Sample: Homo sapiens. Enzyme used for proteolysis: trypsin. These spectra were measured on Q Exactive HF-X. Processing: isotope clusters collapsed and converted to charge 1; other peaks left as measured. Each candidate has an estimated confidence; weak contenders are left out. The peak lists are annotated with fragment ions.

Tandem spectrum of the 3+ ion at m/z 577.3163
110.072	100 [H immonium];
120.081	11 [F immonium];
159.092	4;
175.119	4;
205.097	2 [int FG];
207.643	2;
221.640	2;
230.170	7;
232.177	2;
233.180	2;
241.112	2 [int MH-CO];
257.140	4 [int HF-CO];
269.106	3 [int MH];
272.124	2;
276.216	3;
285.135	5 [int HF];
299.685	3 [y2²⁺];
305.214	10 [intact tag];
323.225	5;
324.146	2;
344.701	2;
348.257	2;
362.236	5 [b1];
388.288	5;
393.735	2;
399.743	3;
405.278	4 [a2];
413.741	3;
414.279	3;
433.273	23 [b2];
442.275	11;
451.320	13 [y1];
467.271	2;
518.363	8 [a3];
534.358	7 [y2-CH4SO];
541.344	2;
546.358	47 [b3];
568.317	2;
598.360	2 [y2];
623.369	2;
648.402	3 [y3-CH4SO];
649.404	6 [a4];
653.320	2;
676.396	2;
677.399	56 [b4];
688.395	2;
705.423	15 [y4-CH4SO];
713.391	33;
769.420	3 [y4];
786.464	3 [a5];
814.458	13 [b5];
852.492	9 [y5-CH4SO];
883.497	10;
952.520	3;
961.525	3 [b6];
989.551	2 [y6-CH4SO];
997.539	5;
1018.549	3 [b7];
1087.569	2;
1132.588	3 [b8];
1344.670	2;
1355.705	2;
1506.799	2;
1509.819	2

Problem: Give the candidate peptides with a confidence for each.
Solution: [TMTpro]-GAIMHFGNM[Oxidation]K[TMTpro]
Reliability: 0.99

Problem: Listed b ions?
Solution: b1, b2, b3, b4, b5, b6, b7 and b8.

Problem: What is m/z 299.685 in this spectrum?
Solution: It is y2²⁺ at m/z 299.685: the last 2 residues (MK), charge 2+.

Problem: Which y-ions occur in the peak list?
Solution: y1, y2 and y4.

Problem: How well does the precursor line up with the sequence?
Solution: From the calculated m/z, 577.3173, an error of -1.7 ppm follows.